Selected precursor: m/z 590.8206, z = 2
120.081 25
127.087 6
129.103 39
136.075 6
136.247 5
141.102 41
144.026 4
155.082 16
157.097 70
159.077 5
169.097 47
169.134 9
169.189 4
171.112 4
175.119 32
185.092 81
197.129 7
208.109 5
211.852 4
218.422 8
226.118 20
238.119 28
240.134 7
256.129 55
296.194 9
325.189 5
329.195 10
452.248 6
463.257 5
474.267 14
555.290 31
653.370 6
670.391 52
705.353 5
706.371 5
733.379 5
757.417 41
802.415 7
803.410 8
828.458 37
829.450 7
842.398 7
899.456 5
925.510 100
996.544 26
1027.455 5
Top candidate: SPAPASPVVAER (almost certain)
Modified residues: none
Molecular formula: C51H85N15O17
Precursor error: +1.6 ppm
Bonds covered: 7 of 11
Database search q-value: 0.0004
Precursor neutral mass: 1179.627 Da
Termini: one end was not made by the enzyme
Assignments: 175.119 y1, 474.267 y4, 670.391 y6, 757.417 y7, 828.458 y8, 925.510 y9, 463.257 y9++, 996.544 y10, 185.092 b2, 256.129 b3, 238.119 b3-H2O, 157.097 a2, 141.102 internal PA-CO, 159.077 internal AS, 169.097 internal PA, 169.134 internal PV-CO, 171.112 internal VA, 197.129 internal PV, 240.134 internal APA, 296.194 internal PVV, 452.248 internal PASPV

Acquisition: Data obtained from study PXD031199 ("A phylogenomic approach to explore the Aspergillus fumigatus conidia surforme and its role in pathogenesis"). Experimental condition: material: conidial surface peptides (trypsin shaving); medium: potato dextrose agar. Digestion enzyme: trypsin. The spectra were recorded on Q Exactive HF.